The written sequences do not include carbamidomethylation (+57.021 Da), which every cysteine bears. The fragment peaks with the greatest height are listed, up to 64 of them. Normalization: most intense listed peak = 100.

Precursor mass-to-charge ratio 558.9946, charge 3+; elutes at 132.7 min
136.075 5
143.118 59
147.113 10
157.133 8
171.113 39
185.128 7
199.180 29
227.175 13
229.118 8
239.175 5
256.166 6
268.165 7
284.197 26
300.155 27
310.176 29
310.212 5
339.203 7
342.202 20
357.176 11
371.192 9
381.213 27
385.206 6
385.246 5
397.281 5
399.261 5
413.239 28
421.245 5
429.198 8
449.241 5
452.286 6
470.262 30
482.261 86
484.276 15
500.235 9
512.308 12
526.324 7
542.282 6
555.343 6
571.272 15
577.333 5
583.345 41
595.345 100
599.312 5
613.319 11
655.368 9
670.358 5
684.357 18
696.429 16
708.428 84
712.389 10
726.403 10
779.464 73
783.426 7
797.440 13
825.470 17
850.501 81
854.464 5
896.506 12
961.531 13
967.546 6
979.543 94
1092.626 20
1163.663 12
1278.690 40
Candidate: AVLIDAIEAALITAYK
Conf.: 99%
Monoisotopic mass: 1673.9604 Da
Mass error: +1.0 ppm
Bond coverage: 14 of 15
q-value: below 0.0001
Neutral mass: 1673.962 Da
Peak identities: imm(Y) (136.075); a2 (143.118); y1 (147.113); int. AI-CO (157.133); b2 (171.113); int. AI (185.128); int. LI-CO (199.180); int. LI (227.175); int. ID (229.118); int. AAL (256.166); b3 (284.197); int. IDA (300.155); y2 (310.176); int. LID (342.202); y3 (381.213); int. AIEA (385.206); b4 (397.281); int. ALIT (399.261); int. LIDA (413.239); int. DAIE (429.198); int. ITAY (449.241); y4 (482.261); b5 (512.308); y5-H2O (577.333); b6 (583.345); y5 (595.345); b7 (696.429); y6 (708.428); y7 (779.464); b8 (825.470); y8 (850.501); b9 (896.506); y9-H2O (961.531); b10 (967.546); y9 (979.543); y10 (1092.626); y11 (1163.663); y12 (1278.690)

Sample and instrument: The sample was prepared from Staphylococcus aureus. The proteins underwent trypsin digestion. Tandem mass spectra were obtained on Orbitrap Fusion Lumos.